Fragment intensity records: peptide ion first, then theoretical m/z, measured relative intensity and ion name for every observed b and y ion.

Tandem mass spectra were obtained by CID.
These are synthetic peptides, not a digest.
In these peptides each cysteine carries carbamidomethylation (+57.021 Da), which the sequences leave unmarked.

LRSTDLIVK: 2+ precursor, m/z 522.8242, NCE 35
147.113 1 y1
229.640 2 b4^2
236.678 1 y4^2
246.181 27 y2
270.192 2 b2
287.153 1 b5^2
294.192 1 y5^2
343.695 2 b6^2
344.716 1 y6^2
357.224 1 b3
359.265 4 y3
388.232 1 y7^2
400.237 4 b7^2
449.771 2 b8^2
458.272 2 b4
466.282 2 y8^2
472.349 61 y4
573.299 78 b5
587.376 1 y5
686.383 38 b6
688.424 2 y6
775.456 9 y7
799.467 100 b7
898.536 68 b8
931.557 1 y8

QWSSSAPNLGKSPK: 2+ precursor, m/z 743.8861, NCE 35
244.166 8 y2
315.145 12 b2
331.198 23 y3
372.224 2 y7^2
402.177 6 b3
420.751 5 y8^2
456.269 3 y9^2
459.293 5 y4
489.209 4 b4
499.785 8 y10^2
516.314 16 y5
543.301 15 y11^2
576.241 7 b5
578.791 3 b11^2
586.817 10 y12^2
622.307 7 b12^2
629.398 18 y6
647.278 8 b6
670.833 13 b13^2
679.857 16 y13^2
743.441 1 y7
840.494 100 y8
858.374 1 b8
911.531 30 y9
971.458 2 b9
998.563 18 y10
1028.480 1 b10
1085.595 20 y11
1156.575 8 b11
1172.627 48 y12
1243.607 4 b12
1340.659 4 b13
1358.706 3 y13

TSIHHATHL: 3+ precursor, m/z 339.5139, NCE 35
132.102 4 y1
189.087 17 b2
220.119 1 b4^2
221.126 1 y4^2
269.161 1 y2
288.648 4 b5^2
289.656 12 y5^2
302.171 1 b3
324.167 3 b6^2
358.185 22 y6^2
370.208 2 y3
374.690 1 b7^2
414.727 100 y7^2
439.230 3 b4
441.246 5 y4
443.220 22 b8^2
458.243 53 y8^2
576.289 1 b5
578.305 7 y5
647.326 1 b6
715.363 1 y6
748.374 1 b7

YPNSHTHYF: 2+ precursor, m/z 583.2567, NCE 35
166.086 7 y1
261.123 1 b2
284.132 1 y4^2
300.132 1 b5^2
329.150 4 y2
350.656 1 b6^2
375.166 1 b3
396.177 1 y6^2
419.186 3 b7^2
453.199 1 y7^2
462.198 1 b4
466.208 1 y3
500.717 87 b8^2
567.256 1 y4
599.257 1 b5
700.305 1 b6
704.315 1 y5
791.347 1 y6
837.364 2 b7
905.390 1 y7
1000.427 100 b8
1002.443 3 y8

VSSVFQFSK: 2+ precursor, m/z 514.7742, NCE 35
147.113 1 y1
187.108 29 b2
234.145 7 y2
255.140 1 y4^2
274.140 3 b3
328.674 6 y5^2
373.208 9 b4
378.208 1 y6^2
381.213 13 y3
421.724 10 y7^2
465.240 9 y8^2
509.272 7 y4
648.335 6 b6
656.340 85 y5
755.409 17 y6
795.404 6 b7
842.441 100 y7
882.436 5 b8
929.473 22 y8

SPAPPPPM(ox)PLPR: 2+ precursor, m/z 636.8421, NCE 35
185.092 1 b2
256.129 1 b3
272.172 1 y2
353.182 2 b4
363.702 1 y6^2
385.256 1 y3
412.228 6 y7^2
450.235 1 b5
460.755 11 y8^2
482.309 1 y4
509.281 100 y9^2
544.800 18 y10^2
547.287 1 b6
593.326 1 y11^2
629.344 1 y5
644.340 1 b7
726.397 1 y6
791.376 1 b8
823.449 3 y7
888.428 1 b9
920.502 12 y8
1001.512 1 b10
1017.555 5 y9
1088.592 2 y10
1098.565 1 b11
1185.645 1 y11

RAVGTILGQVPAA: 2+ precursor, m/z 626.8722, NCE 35
228.146 1 b2
258.145 67 y3
299.687 1 b6^2
327.214 2 b3
356.229 1 b7^2
357.213 14 y4
384.740 1 b8^2
448.769 6 b9^2
485.272 4 y5
485.283 4 b5
498.303 26 b10^2
542.293 7 y6
546.830 10 b11^2
598.367 9 b6
655.377 6 y7
711.451 16 b7
768.461 4 y8
768.473 4 b8
869.509 1 y9
896.531 23 b9
926.531 2 y10
995.600 100 b10
1025.599 1 y11
1092.652 1 b11
1096.636 1 y12
1163.690 1 b12

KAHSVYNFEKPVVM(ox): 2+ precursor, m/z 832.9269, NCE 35
265.122 12 y2
337.198 6 b3
364.190 1 y3
424.230 16 b4
433.228 1 y7^2
461.243 49 y4
474.240 1 b8^2
523.299 20 b5
589.338 20 y5
602.809 4 b10^2
621.315 2 y10^2
651.336 5 b11^2
686.362 26 b6
700.870 25 b12^2
718.380 13 y6
733.361 64 y12^2
750.404 100 b13^2
768.879 44 y13^2
865.449 11 y7
947.473 21 b8
979.492 21 y8
1076.516 44 b9
1142.555 50 y9
1204.611 74 b10
1241.623 12 y10
1301.664 2 b11
1328.656 25 y11
1400.732 15 b12
1465.714 1 y12
1499.801 4 b13
1536.752 2 y13

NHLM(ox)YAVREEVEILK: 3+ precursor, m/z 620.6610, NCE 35
183.100 1 b3^2
187.144 1 y3^2
252.109 17 b2
260.197 5 y2
301.200 1 y5^2
338.150 1 b5^2
365.193 7 b3
373.281 9 y3
423.202 1 b7^2
430.242 1 y7^2
501.253 3 b8^2
502.324 3 y4
508.293 10 y8^2
512.229 2 b4
557.827 6 y9^2
565.774 6 b9^2
601.392 11 y5
630.296 6 b10^2
674.877 14 y11^2
675.292 14 b5
679.830 5 b11^2
730.435 3 y6
744.351 61 b12^2
746.329 5 b6
748.395 43 y12^2
800.893 33 b13^2
804.937 100 y13^2
845.397 3 b7
857.435 14 b14^2
859.477 5 y7
873.466 5 y14^2
1001.499 1 b8
1015.578 1 y8
1130.541 1 b9
1185.684 1 y10
1487.695 1 b12
1600.779 1 b13

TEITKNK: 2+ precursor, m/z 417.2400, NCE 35
147.113 2 y1
231.098 65 b2
245.653 2 y4^2
261.156 7 y2
302.195 13 y5^2
344.182 5 b3
344.187 5 b6^2
366.716 5 y6^2
389.251 13 y3
445.229 3 b4
490.298 30 y4
603.382 100 y5
687.367 8 b6
732.425 3 y6

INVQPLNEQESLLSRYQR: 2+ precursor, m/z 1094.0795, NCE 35
327.203 6 b3
455.261 6 b4
466.241 22 y3
552.314 5 b5
576.312 1 y9^2
622.342 4 y4
640.341 29 y10^2
665.398 6 b6
704.863 9 y11^2
709.374 7 y5
761.884 12 y12^2
779.441 9 b7
818.426 4 y13^2
822.458 13 y6
861.463 1 b15^2
866.952 100 y14^2
908.484 12 b8
930.982 18 y15^2
935.542 10 y7
980.516 62 y16^2
1022.574 96 y8
1036.542 5 b9
1037.537 25 y17^2
1151.617 7 y9
1165.585 13 b10
1252.617 6 b11
1279.675 49 y10
1365.701 5 b12
1408.718 8 y11
1478.785 3 b13
1522.761 4 y12
1565.817 1 b14
1635.845 2 y13
1721.918 16 b15
1732.898 19 y14
1860.956 2 y15
1884.981 6 b16
1960.025 1 y16

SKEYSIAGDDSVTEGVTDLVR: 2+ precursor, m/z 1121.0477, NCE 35
345.177 2 b3
387.271 11 y3
502.298 5 y4
508.240 4 b4
577.254 2 b11^2
588.317 1 y11^2
595.272 3 b5
603.346 16 y5
626.788 1 b12^2
677.312 1 b13^2
702.414 4 y6
703.344 1 y13^2
708.356 13 b6
731.855 1 y14^2
759.436 39 y7
767.373 1 y15^2
770.344 1 b15^2
779.393 17 b7
823.915 1 y16^2
836.415 5 b8
867.431 1 y17^2
870.402 3 b17^2
888.479 14 y8
948.963 4 y18^2
951.442 28 b9
984.458 1 b19^2
989.526 53 y9
1013.484 3 y19^2
1066.469 35 b10
1077.532 4 y20^2
1088.595 28 y10
1153.501 4 b11
1175.627 60 y11
1252.569 19 b12
1290.654 47 y12
1353.617 6 b13
1405.681 19 y13
1462.702 95 y14
1482.659 18 b14
1533.739 100 y15
1539.681 3 b15
1638.749 13 b16
1646.823 17 y16
1733.855 24 y17
1739.797 3 b17
1854.824 14 b18
1896.919 9 y18
1967.908 2 b19

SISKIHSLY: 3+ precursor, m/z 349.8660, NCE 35
182.081 13 y1
201.123 14 b2
260.132 1 y4^2
265.171 1 b5^2
288.155 1 b3
295.165 1 y2
316.674 1 y5^2
333.700 3 b6^2
377.216 2 b7^2
380.721 1 y6^2
382.197 1 y3
416.250 1 b4
424.237 100 y7^2
433.758 8 b8^2
480.779 7 y8^2
519.256 1 y4
529.334 1 b5
632.340 1 y5
666.393 5 b6
753.425 1 b7
760.435 1 y6
847.467 1 y7

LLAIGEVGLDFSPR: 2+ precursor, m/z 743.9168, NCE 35
227.175 7 b2
272.172 15 y2
298.213 17 b3
359.204 23 y3
396.206 1 y7^2
411.297 9 b4
445.740 1 y8^2
468.318 4 b5
506.272 21 y4
510.261 1 y9^2
538.772 2 y10^2
595.314 17 y11^2
597.361 13 b6
621.299 40 y5
630.833 29 y12^2
687.375 2 y13^2
696.429 37 b7
734.383 31 y6
753.451 7 b8
791.405 100 y7
866.535 17 b9
890.473 38 y8
981.562 13 b10
1019.516 17 y9
1076.537 82 y10
1128.630 18 b11
1189.621 16 y11
1215.662 16 b12
1260.658 12 y12
1312.715 1 b13
1373.742 1 y13